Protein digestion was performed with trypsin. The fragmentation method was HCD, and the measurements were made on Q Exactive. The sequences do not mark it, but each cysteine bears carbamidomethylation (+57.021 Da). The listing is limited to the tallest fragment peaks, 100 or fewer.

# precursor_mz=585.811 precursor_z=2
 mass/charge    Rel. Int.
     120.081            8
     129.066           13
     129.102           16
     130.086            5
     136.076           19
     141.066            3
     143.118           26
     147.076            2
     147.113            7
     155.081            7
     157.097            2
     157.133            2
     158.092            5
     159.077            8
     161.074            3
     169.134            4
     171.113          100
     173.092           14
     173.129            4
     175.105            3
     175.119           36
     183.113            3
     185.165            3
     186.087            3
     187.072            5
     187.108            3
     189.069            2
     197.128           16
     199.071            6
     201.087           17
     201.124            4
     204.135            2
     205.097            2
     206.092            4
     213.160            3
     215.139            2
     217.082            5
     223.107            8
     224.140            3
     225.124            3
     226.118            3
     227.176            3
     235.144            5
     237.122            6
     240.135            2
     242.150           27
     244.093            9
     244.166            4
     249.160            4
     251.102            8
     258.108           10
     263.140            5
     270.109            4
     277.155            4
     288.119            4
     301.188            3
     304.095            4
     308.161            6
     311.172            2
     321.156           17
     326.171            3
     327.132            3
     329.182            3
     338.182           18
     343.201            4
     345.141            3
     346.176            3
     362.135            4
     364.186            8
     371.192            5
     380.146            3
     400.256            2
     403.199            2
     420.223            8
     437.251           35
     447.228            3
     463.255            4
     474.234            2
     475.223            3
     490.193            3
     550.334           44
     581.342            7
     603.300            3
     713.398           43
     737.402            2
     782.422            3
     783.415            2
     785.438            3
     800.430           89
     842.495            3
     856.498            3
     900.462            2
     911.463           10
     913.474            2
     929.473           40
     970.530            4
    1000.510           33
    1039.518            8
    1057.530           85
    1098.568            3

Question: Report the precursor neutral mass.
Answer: In daltons, 1169.607, from (m/z − 1.00728) × 2.

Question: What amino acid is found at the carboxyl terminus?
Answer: Arginine, R.

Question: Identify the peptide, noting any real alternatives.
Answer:
#1 LGAESYIVYR [secure, 99%]

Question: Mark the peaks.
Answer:
ion	m/z
internal-GA	129.07
immonium Y	136.08
a2	143.12
y1-17	158.09
b2	171.11
internal-AE-28	173.09
y1	175.12
internal-IV-28	185.17
internal-ES-18	199.07
internal-AE	201.09
internal-IV	213.16
internal-ES	217.08
internal-SY-28	223.11
b3-18	224.14
internal-VY-28	235.14
b3	242.15
internal-YI-28	249.16
internal-SY	251.10
internal-GAE	258.11
internal-VY	263.14
internal-AES-18	270.11
internal-YI	277.16
internal-AES	288.12
y2-17	321.16
y2	338.18
internal-GAES	345.14
internal-SYI-18	346.18
internal-ESY-18	362.14
internal-SYI	364.19
b4	371.19
internal-ESY	380.15
y3-17	420.22
y3	437.25
internal-SYIV	463.26
y4	550.33
y5	713.40
y6-18	782.42
y6	800.43
y7-18	911.46
y7	929.47
y8	1000.51
y9-18	1039.52
y9	1057.53

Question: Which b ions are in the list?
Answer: b2, b3 and b4.

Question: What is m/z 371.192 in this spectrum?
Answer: The signal at m/z 371.192 corresponds to b4, namely the first 4 residues (LGAE), charge 1+.

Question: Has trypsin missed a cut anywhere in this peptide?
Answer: None present.